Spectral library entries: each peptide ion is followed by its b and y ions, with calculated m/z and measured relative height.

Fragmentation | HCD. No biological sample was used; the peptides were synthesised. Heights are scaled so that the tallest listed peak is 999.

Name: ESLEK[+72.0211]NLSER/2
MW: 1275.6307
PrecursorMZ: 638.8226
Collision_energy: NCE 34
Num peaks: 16
175.119 419 y1
217.082 200 b2
304.162 111 y2
330.166 213 b3
391.194 523 y3
409.722 77 y6^2+
459.209 55 b4
504.278 280 y4
530.785 26 y8^2+
574.301 83 y9^2+
618.321 972 y5
659.325 153 b5
818.437 999 y6
947.479 932 y7
1060.563 272 y8
1147.595 77 y9

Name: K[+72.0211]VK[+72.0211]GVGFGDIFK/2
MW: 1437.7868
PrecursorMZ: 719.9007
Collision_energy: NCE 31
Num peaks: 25
147.113 246 y1
294.181 367 y2
300.192 572 b2
357.213 237 b6^2+
407.265 178 y3
459.258 3 b8^2+
470.250 3 y9^2+
500.308 386 b3
522.292 53 y4
557.329 140 b4
570.308 138 y10^2+
579.314 250 y5
619.843 24 y11^2+
656.398 112 b5
713.419 55 b6
726.382 159 y6
783.404 821 y7
860.488 27 b7
882.472 191 y8
917.509 9 b8
939.493 935 y9
1032.536 54 b9
1139.609 999 y10
1238.678 151 y11
1292.688 7 b11

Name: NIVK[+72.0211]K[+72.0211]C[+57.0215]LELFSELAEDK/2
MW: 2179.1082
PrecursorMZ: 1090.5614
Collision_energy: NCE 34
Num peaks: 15
147.113 97 y1
228.134 999 b2
262.140 289 y2
327.203 494 b3
391.182 142 y3
462.219 372 y4
527.319 181 b4
575.304 290 y5
704.346 161 y6
727.435 83 b5
791.378 474 y7
938.447 380 y8
1051.531 300 y9
1180.573 281 y10
1293.657 217 y11

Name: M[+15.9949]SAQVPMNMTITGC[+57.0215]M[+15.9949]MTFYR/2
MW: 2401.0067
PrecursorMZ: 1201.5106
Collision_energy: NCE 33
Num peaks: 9
175.119 282 y1
235.075 999 b2
306.112 694 b3
338.182 123 y2
434.170 873 b4
485.251 72 y3
533.239 352 b5
586.298 74 y4
698.807 61 y11^2+